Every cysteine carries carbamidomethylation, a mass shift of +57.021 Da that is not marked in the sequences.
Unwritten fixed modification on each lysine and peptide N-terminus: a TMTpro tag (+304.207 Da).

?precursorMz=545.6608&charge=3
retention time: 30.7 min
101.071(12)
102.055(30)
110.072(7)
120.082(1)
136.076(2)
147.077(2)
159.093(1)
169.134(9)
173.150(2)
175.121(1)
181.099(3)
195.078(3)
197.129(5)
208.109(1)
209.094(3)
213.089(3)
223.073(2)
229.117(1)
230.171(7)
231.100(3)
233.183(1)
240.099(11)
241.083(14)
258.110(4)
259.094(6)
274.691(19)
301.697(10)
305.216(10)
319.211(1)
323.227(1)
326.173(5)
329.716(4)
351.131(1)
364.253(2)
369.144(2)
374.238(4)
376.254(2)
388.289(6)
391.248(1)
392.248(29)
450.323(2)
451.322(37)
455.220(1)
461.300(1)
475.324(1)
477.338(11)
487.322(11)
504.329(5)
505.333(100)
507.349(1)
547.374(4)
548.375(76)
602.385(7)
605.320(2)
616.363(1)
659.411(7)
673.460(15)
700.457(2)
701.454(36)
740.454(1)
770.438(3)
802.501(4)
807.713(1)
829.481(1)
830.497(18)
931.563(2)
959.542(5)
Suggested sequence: SLPVEEQPK
Chance of being right: 0.99
Mods: only the fixed ones
Formula: C61[13C]14H125N13[15N]4O22
Calculated mass: 1633.9536 Da
Share of listed intensity explained: 83%
Bonds covered: 8 of 8
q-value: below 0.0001
Protein: Pre-mRNA-processing-splicing factor 8 (Prpf8, Q99PV0)
Residues: 1851-1859
Species: Mus musculus
Stretches of unproven order: none
Fragment ions: 101.071 (imm. Q); 102.055 (imm. E); 169.134 (PV-CO internal); 197.129 (PV internal); 229.117 (VE internal); 231.100 (EE-CO internal); 240.099 (EQ-H2O internal); 241.083 (EE-H2O internal); 258.110 (EQ internal); 259.094 (EE internal); 274.691 (y2²⁺); 305.216 (tag ion); 326.173 (PVE internal); 364.253 (a1); 392.248 (b1); 451.322 (y1); 477.338 (a2); 487.322 (b2-H2O); 505.333 (b2); 548.375 (y2); 602.385 (b3); 659.411 (y3-NH3); 673.460 (a4); 701.454 (b4); 802.501 (a5); 830.497 (b5); 959.542 (b6)

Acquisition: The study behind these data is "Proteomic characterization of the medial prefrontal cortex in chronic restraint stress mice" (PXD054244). Origin (species): Mus musculus. Conditions of this sample: material: medial prefrontal cortex. Cleavage enzyme: trypsin. The peptides were measured on Orbitrap Fusion Lumos.